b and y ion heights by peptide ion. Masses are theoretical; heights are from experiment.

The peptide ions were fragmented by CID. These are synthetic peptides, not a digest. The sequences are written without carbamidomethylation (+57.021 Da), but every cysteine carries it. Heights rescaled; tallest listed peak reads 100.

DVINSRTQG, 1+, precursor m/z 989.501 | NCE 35
442.230 [1][b4]  461.247 [2][y4]  548.279 [3][y5]  662.322 [3][y6]  685.363 [9][b6]  775.406 [3][y7]  786.410 [1][b7]  874.474 [100][y8]  914.469 [5][b8]

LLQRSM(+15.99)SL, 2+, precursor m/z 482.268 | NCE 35
219.134 [21][y2]  227.175 [28][b2]  355.234 [6][b3]  366.169 [3][y3]  369.184 [9][y6^2]  373.205 [6][b6^2]  416.721 [45][b7^2]  425.726 [18][y7^2]  453.201 [7][y4]  511.335 [11][b4]
598.367 [5][b5]  609.302 [18][y5]  737.361 [100][y6]  745.403 [32][b6]  832.435 [8][b7]  850.445 [6][y7]

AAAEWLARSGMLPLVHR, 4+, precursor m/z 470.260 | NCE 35
143.081 [2][b2]  311.195 [6][y5^2]  343.161 [1][b4]  389.226 [2][y10^3]  411.246 [2][y3]  412.905 [4][y11^3]  435.235 [9][b8^2]  450.599 [4][y12^3]  461.768 [5][y8^2]  505.284 [6][y9^2]
512.626 [14][y13^3]  524.330 [2][y4]  555.640 [9][y14^3]  572.782 [1][b11^2]  579.319 [100][y15^3]  602.998 [3][y16^3]  621.383 [5][y5]  629.324 [1][b12^2]  768.435 [2][y13^2]

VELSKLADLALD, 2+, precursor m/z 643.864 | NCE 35
229.118 [10][b2]  247.129 [19][y2]  318.166 [13][y3]  342.202 [6][b3]  371.229 [2][b7^2]  429.234 [7][b4]  429.750 [4][y8^2]  431.250 [13][y4]  473.266 [2][y9^2]  485.284 [13][b9^2]
520.803 [61][b10^2]  529.808 [12][y10^2]  546.277 [26][y5]  557.329 [20][b5]  577.345 [100][b11^2]  594.330 [11][y11^2]  617.314 [22][y6]  670.413 [8][b6]  730.398 [9][y7]  741.451 [42][b7]
856.477 [21][b8]  858.493 [6][y8]  945.525 [13][y9]  969.562 [43][b9]  1040.599 [100][b10]  1058.609 [26][y10]

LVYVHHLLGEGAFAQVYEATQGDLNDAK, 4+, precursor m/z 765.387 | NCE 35
333.177 [4][y3]  430.572 [2][b12^3]  430.709 [2][y8^2]  431.750 [2][b7^2]  447.220 [11][y4]  475.292 [1][b4]  481.233 [4][y9^2]  488.292 [6][b8^2]  503.273 [4][b14^3]  516.751 [3][y10^2]
545.960 [5][b15^3]  560.304 [7][y5]  578.982 [15][b16^3]  581.324 [9][b10^2]  609.835 [3][b11^2]  612.350 [2][b5]  645.354 [19][b12^2]  662.804 [7][y12^2]  675.331 [13][y6]  700.030 [35][b19^3]
712.339 [5][y13^2]  718.888 [19][b13^2]  732.352 [75][y7]  749.409 [9][b6]  754.406 [10][b14^2]  776.368 [3][y14^2]  795.406 [20][b22^3]  811.886 [3][y15^2]  816.399 [3][y23^3]  818.436 [44][b15^2]
833.748 [11][b23^3]  860.411 [18][y8]  862.493 [5][b7]  867.970 [100][b16^2]  871.443 [15][b24^3]  885.421 [3][y16^2]  895.109 [2][y25^3]  909.457 [13][b25^3]  949.502 [37][b17^2]  961.458 [18][y9]
971.479 [22][b27^3]  975.577 [3][b8]  982.486 [2][y27^3]  1013.971 [55][y19^2]  1032.599 [10][b9]  1042.482 [4][y20^2]  1049.542 [45][b19^2]  1100.065 [9][b20^2]  1161.538 [6][y11]  1164.095 [2][b21^2]
1250.119 [10][b23^2]  1289.700 [2][b12]  1306.661 [3][b24^2]  1324.602 [2][y12]

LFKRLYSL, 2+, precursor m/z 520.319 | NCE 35
219.134 [17][y2]  261.160 [10][b2]  326.195 [17][y5^2]  382.197 [6][y3]  389.255 [13][b3]  390.242 [30][y6^2]  411.255 [19][b6^2]  454.771 [59][b7^2]  463.777 [100][y7^2]  495.281 [3][y4]
545.356 [5][b4]  651.382 [17][y5]  658.440 [9][b5]  779.477 [42][y6]  821.503 [23][b6]  908.535 [7][b7]  926.546 [11][y7]

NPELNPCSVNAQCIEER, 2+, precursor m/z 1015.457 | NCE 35
304.162 [2][y2]  341.146 [6][b3]  433.204 [7][y3]  454.230 [12][b4]  546.288 [4][y4]  568.273 [23][b5]  665.325 [1][b6]  706.319 [17][y5]  731.824 [16][y12^2]  788.846 [5][y13^2]
825.356 [4][b7]  834.377 [14][y6]  845.388 [6][y14^2]  905.415 [13][y7]  909.909 [2][y15^2]  912.388 [3][b8]  958.435 [31][y16^2]  1019.457 [5][y8]  1118.526 [9][y9]  1125.499 [4][b10]
1196.536 [4][b11]  1205.558 [12][y10]  1324.595 [5][b12]  1365.589 [5][y11]  1462.641 [100][y12]  1484.626 [1][b13]  1576.684 [34][y13]  1597.710 [4][b14]  1689.768 [9][y14]  1726.752 [2][b15]
1855.795 [2][b16]

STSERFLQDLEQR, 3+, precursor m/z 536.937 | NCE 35
189.087 [6][b2]  303.178 [8][y2]  394.698 [6][y6^2]  411.211 [6][b7^2]  432.220 [18][y3]  451.241 [2][y7^2]  475.241 [13][b8^2]  545.304 [7][y4]  561.263 [1][b5]  589.296 [11][b10^2]
602.825 [3][y9^2]  653.817 [4][b11^2]  660.331 [21][y5]  667.347 [7][y10^2]  708.331 [2][b6]  710.863 [100][y11^2]  717.847 [2][b12^2]  761.386 [2][y12^2]  788.390 [9][y6]  821.415 [5][b7]
1064.501 [1][b9]

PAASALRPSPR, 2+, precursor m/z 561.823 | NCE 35
169.097 [13][b2]  175.119 [10][y1]  240.134 [18][b3]  272.172 [10][y2]  327.166 [8][b4]  359.204 [3][y3]  363.224 [5][y6^2]  398.203 [16][b5]  426.240 [6][b9^2]  442.259 [11][y8^2]
456.257 [100][y4]  474.767 [2][b10^2]  477.778 [13][y9^2]  511.287 [10][b6]  513.296 [21][y10^2]  612.358 [5][y5]  667.389 [60][b7]  725.442 [5][y6]  764.441 [2][b8]  796.479 [3][y7]
851.473 [16][b9]  883.511 [5][y8]  948.526 [10][b10]  954.548 [5][y9]

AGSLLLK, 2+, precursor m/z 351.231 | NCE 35
129.066 [33][b2]  147.113 [29][y1]  216.098 [9][b3]  260.197 [26][y2]  287.202 [8][y5^2]  315.713 [3][y6^2]  329.182 [11][b4]  373.281 [37][y3]  442.266 [16][b5]  486.365 [20][y4]
555.350 [30][b6]  573.397 [100][y5]  630.419 [56][y6]

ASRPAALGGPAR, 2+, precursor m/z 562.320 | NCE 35
175.119 [5][y1]  315.178 [27][b3]  343.209 [2][y3]  391.219 [1][b9^2]  400.230 [4][y4]  405.235 [7][y9^2]  439.746 [8][b10^2]  457.252 [13][y5]  475.264 [10][b11^2]  483.267 [6][b5]
526.802 [3][y11^2]  554.305 [8][b6]  570.336 [7][y6]  641.373 [8][y7]  667.389 [10][b7]  712.410 [4][y8]  724.410 [6][b8]  781.432 [16][b9]  809.463 [100][y9]  949.521 [15][b11]

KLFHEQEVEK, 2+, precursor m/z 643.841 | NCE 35
242.186 [8][b2]  276.155 [15][y2]  375.224 [22][y3]  389.255 [14][b3]  449.717 [35][y7^2]  456.732 [9][b7^2]  504.266 [13][y4]  506.267 [21][b8^2]  523.251 [71][y8^2]  526.314 [38][b4]
570.788 [35][b9^2]  579.793 [99][y9^2]  632.325 [37][y5]  655.356 [21][b5]  761.368 [56][y6]  783.415 [12][b6]  898.427 [91][y7]  912.457 [38][b7]  1011.526 [61][b8]  1045.495 [100][y8]
1140.568 [70][b9]  1158.579 [43][y9]

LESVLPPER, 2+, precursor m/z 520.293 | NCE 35
175.119 [3][y1]  243.134 [14][b2]  306.179 [1][y5^2]  330.166 [4][b3]  399.229 [3][y7^2]  401.214 [9][y3]  429.234 [24][b4]  463.751 [2][y8^2]  498.267 [98][y4]  542.318 [29][b5]
611.351 [100][y5]  639.371 [1][b6]  710.420 [5][y6]  797.452 [31][y7]

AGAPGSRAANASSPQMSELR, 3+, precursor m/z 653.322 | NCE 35
288.203 [9][y2]  354.177 [2][b5]  370.196 [4][b9^2]  417.246 [5][y3]  427.217 [11][b10^2]  430.718 [100][y7^2]  441.209 [4][b6]  462.736 [29][b11^2]  474.234 [25][y8^2]  504.278 [11][y4]
506.252 [29][b12^2]  517.750 [9][y9^2]  549.768 [44][b13^2]  553.269 [9][y10^2]  597.310 [7][b7]  598.294 [11][b14^2]  610.290 [29][y11^2]  635.318 [78][y5]  645.809 [5][y12^2]  662.324 [4][b15^2]
668.347 [4][b8]  681.328 [4][y13^2]  727.844 [13][b16^2]  739.385 [9][b9]  759.378 [4][y14^2]  763.377 [5][y6]  771.360 [13][b17^2]  802.894 [16][y15^2]  831.405 [9][y16^2]  835.881 [7][b18^2]
853.427 [24][b10]  860.429 [95][y7]  879.931 [62][y17^2]  892.423 [11][b19^2]  915.450 [4][y18^2]  924.465 [7][b11]  947.461 [25][y8]  1011.497 [11][b12]  1034.494 [15][y9]  1098.529 [31][b13]
1105.531 [2][y10]